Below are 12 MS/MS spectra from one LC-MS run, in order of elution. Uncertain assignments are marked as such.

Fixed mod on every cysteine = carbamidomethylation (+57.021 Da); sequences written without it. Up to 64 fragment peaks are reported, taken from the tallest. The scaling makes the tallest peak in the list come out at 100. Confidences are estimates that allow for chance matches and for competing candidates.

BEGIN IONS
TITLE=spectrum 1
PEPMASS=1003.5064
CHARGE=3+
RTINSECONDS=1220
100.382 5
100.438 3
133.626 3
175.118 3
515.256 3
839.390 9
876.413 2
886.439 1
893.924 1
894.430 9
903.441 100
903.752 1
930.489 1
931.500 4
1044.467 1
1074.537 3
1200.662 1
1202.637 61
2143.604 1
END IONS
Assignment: unidentified

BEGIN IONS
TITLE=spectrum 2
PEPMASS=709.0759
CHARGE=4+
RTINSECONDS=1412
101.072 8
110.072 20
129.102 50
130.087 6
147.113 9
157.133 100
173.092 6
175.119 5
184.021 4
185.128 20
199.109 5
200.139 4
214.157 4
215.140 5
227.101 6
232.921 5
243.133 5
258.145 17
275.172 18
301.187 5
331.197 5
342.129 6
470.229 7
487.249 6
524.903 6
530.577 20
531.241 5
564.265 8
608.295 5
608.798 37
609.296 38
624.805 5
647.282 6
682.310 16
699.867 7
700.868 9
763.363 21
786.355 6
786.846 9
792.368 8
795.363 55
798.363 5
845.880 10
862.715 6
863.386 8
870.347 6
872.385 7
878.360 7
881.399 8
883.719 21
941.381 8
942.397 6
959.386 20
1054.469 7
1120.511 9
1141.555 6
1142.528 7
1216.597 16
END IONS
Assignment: AIN(+0.98)SCHTSSLATPEDKEQAQQM(+15.99)NQK (confidence 70%); AINSCHTSSLATPEDKEQAQQM(+15.99)NQK with an M+1 precursor (confidence 20%)
Either deamidation, or the instrument picked a heavier isotope.
Fragment ions for the first candidate: 101.072 immonium Q; 110.072 immonium H; 129.102 y1-H2O; 130.087 y1-NH3; 147.113 y1; 157.133 a2; 173.092 internal-AT; 185.128 b2; 199.109 internal-TP; 227.101 internal-PE; 258.145 y2-NH3; 275.172 y2; 342.129 internal-PED; 530.577 y13 3+; 564.265 y14 3+; 624.805 y10 2+; 647.282 y5-NH3; 682.310 y11 2+; 763.363 y13-CH4SO 2+; 786.355 y13-H2O 2+; 786.846 y13-NH3 2+; 792.368 y6; 795.363 y13 2+; 845.880 y14 2+; 872.385 y15-H2O 2+; 881.399 y15 2+; 883.719 y23 3+; 941.381 b9-H2O; 959.386 b9; 1054.469 b10-H2O; 1120.511 y9

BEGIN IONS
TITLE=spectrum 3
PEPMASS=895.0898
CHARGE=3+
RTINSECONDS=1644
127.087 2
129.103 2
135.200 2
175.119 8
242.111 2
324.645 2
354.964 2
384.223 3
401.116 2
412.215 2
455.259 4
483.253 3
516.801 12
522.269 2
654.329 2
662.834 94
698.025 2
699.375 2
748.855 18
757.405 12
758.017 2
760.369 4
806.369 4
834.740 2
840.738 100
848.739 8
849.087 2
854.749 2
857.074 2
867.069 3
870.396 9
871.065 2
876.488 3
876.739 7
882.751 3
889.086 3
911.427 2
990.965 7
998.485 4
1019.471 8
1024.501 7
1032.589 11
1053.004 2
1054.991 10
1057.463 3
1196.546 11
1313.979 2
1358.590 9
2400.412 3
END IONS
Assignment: KEPGAYDWTPAVKFACELEGN(+0.98)SGR (confidence 40%); KEPGAYDWTPAVKFACELEGNSGR with an M+1 precursor (confidence 10%); another sequence or form (confidence 50%)
Either deamidation, or the instrument picked a heavier isotope.
Fragment ions for the first candidate: 175.119 y1; 384.223 a4; 412.215 b4; 455.259 a5; 483.253 b5; 889.086 parent-H2O 3+; 911.427 b16 2+; 1019.471 y18 2+

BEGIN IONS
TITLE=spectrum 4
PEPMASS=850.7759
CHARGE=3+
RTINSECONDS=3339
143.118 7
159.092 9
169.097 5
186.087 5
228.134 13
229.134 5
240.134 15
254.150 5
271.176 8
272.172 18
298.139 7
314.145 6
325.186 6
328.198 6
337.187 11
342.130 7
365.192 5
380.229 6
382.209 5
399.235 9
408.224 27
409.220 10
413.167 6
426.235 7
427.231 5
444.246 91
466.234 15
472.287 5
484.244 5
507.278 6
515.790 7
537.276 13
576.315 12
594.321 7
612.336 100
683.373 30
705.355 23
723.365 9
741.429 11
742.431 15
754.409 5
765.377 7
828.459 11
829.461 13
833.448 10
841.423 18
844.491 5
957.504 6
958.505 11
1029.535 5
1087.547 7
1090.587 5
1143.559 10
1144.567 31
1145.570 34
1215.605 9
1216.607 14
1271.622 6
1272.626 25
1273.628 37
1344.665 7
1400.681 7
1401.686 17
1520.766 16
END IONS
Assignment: GPRGDQGPVGRTGEVGAVGPPGFAGEK with an M+1 precursor (confidence 50%); another sequence or form (confidence 50%)
Fragment ions: 705.355 y7; 723.365 b15-H2O 2+; 765.377 b8; 841.423 y9-H2O; 958.505 y10; 1029.535 y11; 1520.766 b16

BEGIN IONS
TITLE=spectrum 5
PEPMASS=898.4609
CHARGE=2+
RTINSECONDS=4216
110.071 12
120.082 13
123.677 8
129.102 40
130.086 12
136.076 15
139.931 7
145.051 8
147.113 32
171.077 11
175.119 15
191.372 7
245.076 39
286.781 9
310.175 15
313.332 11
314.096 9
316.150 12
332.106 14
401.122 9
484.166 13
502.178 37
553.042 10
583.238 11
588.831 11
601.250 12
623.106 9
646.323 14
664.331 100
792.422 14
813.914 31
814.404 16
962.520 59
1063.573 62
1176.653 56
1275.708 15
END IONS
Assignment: DESSTVLTGLKPGEAYK with an M+1 precursor (confidence 99%)
Fragment ions: 129.102 y1-H2O; 130.086 y1-NH3; 136.076 immonium Y; 147.113 y1; 245.076 b2; 310.175 y2; 314.096 b3-H2O; 332.106 b3; 502.178 b5-H2O; 588.831 y11 2+; 601.250 b6-H2O; 646.323 y6-H2O; 664.331 y6; 792.422 y7; 962.520 y9; 1063.573 y10; 1176.653 y11; 1275.708 y12

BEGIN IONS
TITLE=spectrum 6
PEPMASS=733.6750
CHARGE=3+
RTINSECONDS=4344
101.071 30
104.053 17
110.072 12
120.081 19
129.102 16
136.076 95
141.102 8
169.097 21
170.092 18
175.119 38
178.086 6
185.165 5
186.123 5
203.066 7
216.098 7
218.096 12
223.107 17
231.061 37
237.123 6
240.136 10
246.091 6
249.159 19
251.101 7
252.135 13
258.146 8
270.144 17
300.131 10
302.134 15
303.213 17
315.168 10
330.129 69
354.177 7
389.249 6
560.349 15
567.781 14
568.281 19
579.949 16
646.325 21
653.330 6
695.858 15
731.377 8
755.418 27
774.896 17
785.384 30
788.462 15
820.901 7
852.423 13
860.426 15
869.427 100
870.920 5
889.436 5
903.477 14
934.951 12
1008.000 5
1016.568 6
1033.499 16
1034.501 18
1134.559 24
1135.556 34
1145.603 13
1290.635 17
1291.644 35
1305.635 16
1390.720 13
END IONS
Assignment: DDVMPATYCEIDLDKEKR with an M+1 precursor (confidence 99%)
Fragment ions: 104.053 immonium M; 136.076 immonium Y; 141.102 internal-PA-CO; 169.097 internal-PA; 175.119 y1; 203.066 a2; 231.061 b2; 240.136 internal-KE-H2O; 252.135 internal-PAT-H2O; 258.146 internal-KE; 270.144 internal-PAT; 302.134 a3; 303.213 y2; 330.129 b3; 560.349 y4; 653.330 y10 2+; 785.384 y12 2+; 788.462 y6; 820.901 y13 2+; 860.426 y14-H2O 2+; 869.427 y14 2+; 903.477 y7; 934.951 y15 2+; 1016.568 y8; 1033.499 y17-NH3 2+; 1145.603 y9; 1305.635 y10

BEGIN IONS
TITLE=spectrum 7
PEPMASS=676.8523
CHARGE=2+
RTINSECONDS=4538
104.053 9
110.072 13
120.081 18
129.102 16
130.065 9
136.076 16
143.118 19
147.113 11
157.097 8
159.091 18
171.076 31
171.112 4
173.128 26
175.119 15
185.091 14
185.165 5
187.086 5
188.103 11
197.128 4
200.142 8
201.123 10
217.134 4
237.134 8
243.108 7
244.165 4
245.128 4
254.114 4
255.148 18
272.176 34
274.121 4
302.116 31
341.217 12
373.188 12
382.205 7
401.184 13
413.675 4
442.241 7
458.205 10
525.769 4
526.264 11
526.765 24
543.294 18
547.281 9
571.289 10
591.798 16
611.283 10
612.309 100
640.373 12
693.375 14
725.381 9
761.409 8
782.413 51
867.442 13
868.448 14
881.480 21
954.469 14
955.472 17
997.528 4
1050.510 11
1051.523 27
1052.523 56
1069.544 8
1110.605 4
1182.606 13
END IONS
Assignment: GIP(+15.99)GMVGLP(+15.99)GPP(+15.99)GR (confidence 70%); another sequence or form (confidence 30%)
Fragment ions: 104.053 immonium M; 143.118 a2; 171.112 b2; 175.119 y1; 302.116 internal-P(+15.99)GM; 401.184 internal-P(+15.99)GMV; 442.241 y4; 458.205 internal-P(+15.99)GMVG; 526.765 y11-NH3 2+; 543.294 a6; 571.289 b6; 591.798 y12 2+; 612.309 y6; 782.413 y8; 881.480 y9; 1052.523 y11-NH3; 1069.544 y11

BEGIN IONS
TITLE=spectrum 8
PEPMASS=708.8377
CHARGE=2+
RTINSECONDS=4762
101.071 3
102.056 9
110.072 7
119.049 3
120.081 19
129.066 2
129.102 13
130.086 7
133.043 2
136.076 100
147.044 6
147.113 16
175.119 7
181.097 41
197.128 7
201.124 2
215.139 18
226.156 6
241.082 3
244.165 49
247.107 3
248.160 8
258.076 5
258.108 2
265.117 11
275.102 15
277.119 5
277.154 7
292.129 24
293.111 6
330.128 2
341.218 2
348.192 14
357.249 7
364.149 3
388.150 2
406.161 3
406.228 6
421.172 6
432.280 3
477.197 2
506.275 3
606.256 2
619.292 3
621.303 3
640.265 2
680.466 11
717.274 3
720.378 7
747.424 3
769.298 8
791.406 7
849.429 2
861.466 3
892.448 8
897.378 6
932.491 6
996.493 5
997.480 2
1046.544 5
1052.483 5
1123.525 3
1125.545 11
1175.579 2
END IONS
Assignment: YQEFEEAYIPK (confidence 99%)
Fragment ions: 101.071 immonium Q; 102.056 immonium E; 120.081 immonium F; 129.102 y1-H2O; 130.086 y1-NH3; 136.076 immonium Y; 147.113 y1; 226.156 y2-H2O; 244.165 y2; 258.108 internal-QE; 275.102 b2-NH3; 277.119 internal-EF; 277.154 internal-YI; 292.129 b2; 330.128 internal-EEA; 348.192 internal-AYI; 357.249 y3; 364.149 internal-EAY; 388.150 internal-EFE-H2O; 406.161 internal-EFE; 421.172 b3; 477.197 internal-FEEA; 849.429 y7; 996.493 y8; 1125.545 y9

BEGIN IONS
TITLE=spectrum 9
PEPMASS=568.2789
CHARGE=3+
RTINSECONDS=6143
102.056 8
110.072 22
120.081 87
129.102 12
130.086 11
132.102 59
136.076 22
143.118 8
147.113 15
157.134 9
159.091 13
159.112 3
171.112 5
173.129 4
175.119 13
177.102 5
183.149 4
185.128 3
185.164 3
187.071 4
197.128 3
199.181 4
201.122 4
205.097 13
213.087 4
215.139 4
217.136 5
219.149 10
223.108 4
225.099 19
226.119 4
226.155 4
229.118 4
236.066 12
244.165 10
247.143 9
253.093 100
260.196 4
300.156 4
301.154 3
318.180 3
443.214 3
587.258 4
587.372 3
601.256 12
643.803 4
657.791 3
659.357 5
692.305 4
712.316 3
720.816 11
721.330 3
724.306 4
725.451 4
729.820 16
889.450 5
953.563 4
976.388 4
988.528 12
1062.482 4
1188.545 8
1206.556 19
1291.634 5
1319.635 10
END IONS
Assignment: DHPLTCDHPQLSGLL (confidence 99%)
Fragment ions: 110.072 immonium H; 132.102 y1; 225.099 a2; 253.093 b2; 601.256 b10 2+; 657.791 b11 2+; 692.305 b12-H2O 2+; 720.816 b13-H2O 2+; 724.306 b6; 729.820 b13 2+; 976.388 b8

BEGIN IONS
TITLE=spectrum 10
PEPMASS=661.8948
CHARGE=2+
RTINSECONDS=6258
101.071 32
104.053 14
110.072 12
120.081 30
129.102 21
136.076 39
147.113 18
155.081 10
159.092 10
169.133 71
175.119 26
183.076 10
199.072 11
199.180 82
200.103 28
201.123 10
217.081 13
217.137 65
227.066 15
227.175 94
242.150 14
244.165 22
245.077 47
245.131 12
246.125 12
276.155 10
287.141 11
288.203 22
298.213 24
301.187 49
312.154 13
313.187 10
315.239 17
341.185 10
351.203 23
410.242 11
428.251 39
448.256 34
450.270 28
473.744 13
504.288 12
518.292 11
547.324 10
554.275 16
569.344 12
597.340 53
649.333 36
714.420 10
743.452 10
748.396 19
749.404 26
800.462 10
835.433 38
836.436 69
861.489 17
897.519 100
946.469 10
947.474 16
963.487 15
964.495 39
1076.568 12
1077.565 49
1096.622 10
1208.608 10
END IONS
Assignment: LLAQPGPVVFPGK (confidence 99%)
Fragment ions: 101.071 immonium Q; 120.081 immonium F; 129.102 y1-H2O; 147.113 y1; 199.180 a2; 227.175 b2; 298.213 b3; 301.187 y3; 313.187 internal-LAQ; 351.203 internal-PGPV; 410.242 internal-LAQP; 448.256 y4; 450.270 internal-PGPVV; 547.324 y5; 597.340 internal-PGPVVF; 743.452 y7; 800.462 y8; 897.519 y9; 1096.622 y11

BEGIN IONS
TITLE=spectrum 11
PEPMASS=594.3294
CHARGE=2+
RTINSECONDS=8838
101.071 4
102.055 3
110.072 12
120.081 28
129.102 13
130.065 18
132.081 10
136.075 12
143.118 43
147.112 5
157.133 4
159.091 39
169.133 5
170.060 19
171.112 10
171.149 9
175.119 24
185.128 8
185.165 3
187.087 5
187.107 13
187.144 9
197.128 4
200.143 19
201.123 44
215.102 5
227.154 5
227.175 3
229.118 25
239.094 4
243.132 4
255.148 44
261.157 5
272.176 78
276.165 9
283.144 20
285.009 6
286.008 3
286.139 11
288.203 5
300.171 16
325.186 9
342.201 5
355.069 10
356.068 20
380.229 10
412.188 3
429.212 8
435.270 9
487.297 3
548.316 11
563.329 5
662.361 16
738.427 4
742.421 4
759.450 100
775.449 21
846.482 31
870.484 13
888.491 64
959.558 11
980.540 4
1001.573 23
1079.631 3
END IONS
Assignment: WLEPVQFLR (confidence 99%)
Fragment ions: 101.071 immonium Q; 102.055 immonium E; 120.081 immonium F; 159.091 immonium W; 169.133 internal-PV-CO; 175.119 y1; 197.128 internal-PV; 243.132 internal-LE; 272.176 a2; 288.203 y2; 300.171 b2; 325.186 internal-PVQ; 380.229 y6 2+; 429.212 b3; 435.270 y3; 563.329 y4; 742.421 y6-NH3; 759.450 y6; 870.484 y7-H2O; 888.491 y7; 1001.573 y8

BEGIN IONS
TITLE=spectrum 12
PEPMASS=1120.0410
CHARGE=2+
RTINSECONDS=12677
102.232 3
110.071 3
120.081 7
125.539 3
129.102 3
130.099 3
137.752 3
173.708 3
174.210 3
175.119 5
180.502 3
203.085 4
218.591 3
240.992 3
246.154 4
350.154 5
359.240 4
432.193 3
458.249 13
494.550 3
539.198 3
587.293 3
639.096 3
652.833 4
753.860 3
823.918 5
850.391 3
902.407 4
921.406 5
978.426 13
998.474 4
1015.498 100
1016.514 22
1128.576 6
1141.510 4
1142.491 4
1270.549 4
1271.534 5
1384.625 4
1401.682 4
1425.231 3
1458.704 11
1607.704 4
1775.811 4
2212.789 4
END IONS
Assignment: MAFLDTTGCLIPPAYEPWR with an M+1 precursor (confidence 99%)
Fragment ions: 120.081 immonium F; 175.119 y1; 203.085 b2; 350.154 b3; 432.193 internal-TGCL; 458.249 y3; 587.293 y4; 998.474 y8-NH3; 1015.498 y8; 1128.576 y9; 1401.682 y11; 1458.704 y12; 1775.811 y15

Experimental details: The sample analysed here came from Homo sapiens. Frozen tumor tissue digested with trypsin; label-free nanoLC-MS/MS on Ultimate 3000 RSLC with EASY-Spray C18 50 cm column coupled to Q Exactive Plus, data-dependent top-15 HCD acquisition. Sample conditions: material: tumor tissue; clinical group: adamantinomatous craniopharyngioma. Proteolysis: trypsin. Instrument used: Q Exactive Plus. Fragmentation used: HCD.